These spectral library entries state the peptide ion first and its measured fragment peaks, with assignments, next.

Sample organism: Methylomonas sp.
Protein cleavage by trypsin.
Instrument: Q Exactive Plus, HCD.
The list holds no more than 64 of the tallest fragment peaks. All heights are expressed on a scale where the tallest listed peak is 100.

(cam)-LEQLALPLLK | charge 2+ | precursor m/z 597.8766
101.071 4 Q immonium
102.056 2 E immonium
110.072 2
120.081 3
129.103 5 y1-H2O
130.087 4 y1-NH3
136.076 2
143.118 100 a1
147.113 7 y1
157.134 1 internal-LA-CO
159.092 1
175.119 4
183.149 6 internal-LP-CO
185.129 1 internal-LA
187.071 1
197.128 2
199.144 2
211.144 12 internal-LP
214.155 1 internal-QL-CO
227.139 5
240.098 2 internal-EQ-H2O
242.151 4 internal-QL
242.186 2 y2-H2O
255.134 5
258.107 2 internal-EQ
260.197 12 y2
272.161 24 a2
282.181 2 internal-ALP
296.161 1
298.213 1 internal-LAL
300.155 14 b2
302.098 2
313.187 6 internal-QLA
317.181 1
324.228 10 internal-LPL
353.182 4 internal-EQL-H2O
371.193 2 internal-EQL
373.282 2 y3
381.250 2
383.192 3
395.265 3 internal-LALP
408.261 1
409.244 2
424.221 2
426.272 1 internal-QLAL
428.213 7 b3
437.312 2 internal-LPLL
439.298 2
442.229 2 internal-EQLA
470.334 44 y4
506.296 1
508.348 3
541.297 4 b4
583.417 6 y5
612.333 2 b5
635.387 4
636.401 1
654.454 8 y6
748.469 2
767.539 6 y7
877.585 2
878.575 5 y8-NH3
895.600 4 y8
1024.642 3 y9
Estimated probability: 0.85